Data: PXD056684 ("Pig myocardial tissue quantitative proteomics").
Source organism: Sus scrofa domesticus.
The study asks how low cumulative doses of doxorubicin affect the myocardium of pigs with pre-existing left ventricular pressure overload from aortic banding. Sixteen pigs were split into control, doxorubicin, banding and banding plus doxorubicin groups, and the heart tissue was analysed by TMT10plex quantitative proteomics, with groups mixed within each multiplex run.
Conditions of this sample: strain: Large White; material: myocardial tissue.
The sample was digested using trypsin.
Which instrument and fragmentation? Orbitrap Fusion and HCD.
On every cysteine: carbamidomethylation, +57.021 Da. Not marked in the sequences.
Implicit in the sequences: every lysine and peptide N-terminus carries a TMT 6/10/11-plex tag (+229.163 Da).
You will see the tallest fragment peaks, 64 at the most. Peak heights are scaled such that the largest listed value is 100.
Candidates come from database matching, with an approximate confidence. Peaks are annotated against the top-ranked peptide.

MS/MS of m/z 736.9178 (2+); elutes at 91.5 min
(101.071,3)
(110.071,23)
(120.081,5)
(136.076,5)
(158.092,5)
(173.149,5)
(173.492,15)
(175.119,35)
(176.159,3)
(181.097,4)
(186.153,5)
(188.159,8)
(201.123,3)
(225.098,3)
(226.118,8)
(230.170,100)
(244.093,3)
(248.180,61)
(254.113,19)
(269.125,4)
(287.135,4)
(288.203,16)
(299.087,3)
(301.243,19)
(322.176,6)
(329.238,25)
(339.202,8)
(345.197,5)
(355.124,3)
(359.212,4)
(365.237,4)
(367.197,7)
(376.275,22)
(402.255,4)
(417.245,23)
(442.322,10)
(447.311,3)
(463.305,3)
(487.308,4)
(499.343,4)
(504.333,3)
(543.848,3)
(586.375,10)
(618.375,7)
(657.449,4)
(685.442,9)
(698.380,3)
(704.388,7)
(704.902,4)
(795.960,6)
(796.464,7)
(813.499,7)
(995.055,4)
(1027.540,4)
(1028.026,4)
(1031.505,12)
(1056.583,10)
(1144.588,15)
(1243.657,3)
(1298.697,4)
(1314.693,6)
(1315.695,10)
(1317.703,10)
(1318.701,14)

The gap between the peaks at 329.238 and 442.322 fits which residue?
The step is 113.084; leucine or isoleucine (L/I) has residue mass 113.084 and matches it.

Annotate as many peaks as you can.
175.119 y(1) +R, 417.245 y(3) +LE, 1031.505 y(9), 1144.588 y(10) +L, 329.238 b(1) +V, 442.322 b(2) +L, 499.343 b(3) +G, 586.375 b(4) +S, 685.442 b(5) +V, 813.499 b(6) +Q, 1056.583 b(8) +QD, 158.092 y(1)-NH3, 287.135 y(2)-NH3, 301.243 a(1), 657.449 a(5), 101.071 Q immonium, 230.170 tag ion

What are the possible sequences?
VLGSVQQDLER
Confidence in the match: confident, 99%

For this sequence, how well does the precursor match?
The mass error is +0.9 ppm, as the calculated m/z is 736.9171.